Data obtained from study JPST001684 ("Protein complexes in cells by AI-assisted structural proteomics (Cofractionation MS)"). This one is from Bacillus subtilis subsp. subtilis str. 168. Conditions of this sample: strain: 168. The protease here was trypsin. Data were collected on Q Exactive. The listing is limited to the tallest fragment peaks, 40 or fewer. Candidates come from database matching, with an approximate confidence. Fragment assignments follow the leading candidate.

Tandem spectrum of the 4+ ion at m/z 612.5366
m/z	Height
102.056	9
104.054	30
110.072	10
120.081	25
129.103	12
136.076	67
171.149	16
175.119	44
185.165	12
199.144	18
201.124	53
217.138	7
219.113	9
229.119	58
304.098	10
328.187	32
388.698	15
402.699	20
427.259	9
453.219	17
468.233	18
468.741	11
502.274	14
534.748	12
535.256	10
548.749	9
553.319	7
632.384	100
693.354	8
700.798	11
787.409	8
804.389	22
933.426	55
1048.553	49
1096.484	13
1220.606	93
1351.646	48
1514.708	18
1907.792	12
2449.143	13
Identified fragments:
632.384 y5
1220.606 y11
136.076 imm. Y
229.119 b2
933.426 b8
201.124 a2
1048.553 y9
1351.646 y12
175.119 y1
328.187 b3
104.054 imm. M
804.389 b7
1514.708 y13
199.144 internal VV
171.149 internal VV-CO
502.274 y4-NH3
1096.484 b9
1907.792 y16
304.098 internal MGD
102.056 imm. E
427.259 b4
787.409 y7-NH3
Likeliest peptide: VEVVIPEEYMGDIMGDITSRR + a calcium ion in place of two protons (+37.947 Da) (site open), 90%
Source protein: Elongation factor G (fusA, P80868)
Location: 606-626
Measured neutral mass: 2446.117 Da